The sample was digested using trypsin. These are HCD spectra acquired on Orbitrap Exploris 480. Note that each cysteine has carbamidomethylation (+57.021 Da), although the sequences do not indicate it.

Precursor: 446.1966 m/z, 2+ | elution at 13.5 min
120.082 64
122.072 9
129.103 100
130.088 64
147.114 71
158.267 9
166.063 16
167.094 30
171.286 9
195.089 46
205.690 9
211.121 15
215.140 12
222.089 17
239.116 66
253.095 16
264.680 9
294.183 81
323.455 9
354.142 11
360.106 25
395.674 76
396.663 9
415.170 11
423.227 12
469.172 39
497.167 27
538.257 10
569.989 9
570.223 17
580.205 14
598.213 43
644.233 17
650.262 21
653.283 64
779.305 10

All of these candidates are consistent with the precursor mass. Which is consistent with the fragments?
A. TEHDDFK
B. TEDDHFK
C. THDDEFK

Chosen: C (THDDEFK). Matched b and y ions per candidate: 4 for A, 4 for B and 10 for C.

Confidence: secure, 99%
Peak assignments: 120.082 [immonium F], 129.103 [y1-H2O+], 130.088 [y1-NH3+], 147.114 [y1+], 211.121 [a2+], 239.116 [b2+], 253.095 [internal HD], 294.183 [y2+], 354.142 [b3+], 360.106 [internal DDE], 395.674 [y6++], 423.227 [y3+], 469.172 [b4+], 497.167 [internal HDDE], 538.257 [y4+], 570.223 [a5+], 580.205 [b5-H2O+], 598.213 [b5+], 653.283 [y5+]